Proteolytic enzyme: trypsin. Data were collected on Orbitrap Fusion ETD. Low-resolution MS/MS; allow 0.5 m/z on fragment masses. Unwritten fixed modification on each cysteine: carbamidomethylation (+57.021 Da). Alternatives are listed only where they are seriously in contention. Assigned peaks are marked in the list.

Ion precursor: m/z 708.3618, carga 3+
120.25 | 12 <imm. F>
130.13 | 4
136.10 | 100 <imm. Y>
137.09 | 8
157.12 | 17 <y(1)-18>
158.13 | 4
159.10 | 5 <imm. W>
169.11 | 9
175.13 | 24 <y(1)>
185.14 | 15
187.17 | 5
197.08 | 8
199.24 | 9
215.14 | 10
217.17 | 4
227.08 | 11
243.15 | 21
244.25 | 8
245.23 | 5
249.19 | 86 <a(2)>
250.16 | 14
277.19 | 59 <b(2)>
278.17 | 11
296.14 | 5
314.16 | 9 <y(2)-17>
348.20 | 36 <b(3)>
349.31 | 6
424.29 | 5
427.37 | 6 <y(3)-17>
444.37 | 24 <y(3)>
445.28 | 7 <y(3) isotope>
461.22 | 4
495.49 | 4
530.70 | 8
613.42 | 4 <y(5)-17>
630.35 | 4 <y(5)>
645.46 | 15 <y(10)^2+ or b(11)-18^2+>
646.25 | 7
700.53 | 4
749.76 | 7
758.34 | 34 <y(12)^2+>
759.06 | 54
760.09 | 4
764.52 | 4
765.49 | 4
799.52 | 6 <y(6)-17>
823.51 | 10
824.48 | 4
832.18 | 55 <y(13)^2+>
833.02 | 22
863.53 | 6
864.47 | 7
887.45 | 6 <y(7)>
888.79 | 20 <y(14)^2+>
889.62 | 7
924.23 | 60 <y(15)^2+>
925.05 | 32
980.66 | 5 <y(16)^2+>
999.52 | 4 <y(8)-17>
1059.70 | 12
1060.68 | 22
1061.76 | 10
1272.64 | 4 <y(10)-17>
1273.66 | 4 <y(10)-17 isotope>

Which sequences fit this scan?
YLAIFPESWEAWADLRR
Conf.: firm

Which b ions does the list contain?
b2 and b3.

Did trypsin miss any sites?
Missed cleavages: 1; C-terminal to R16.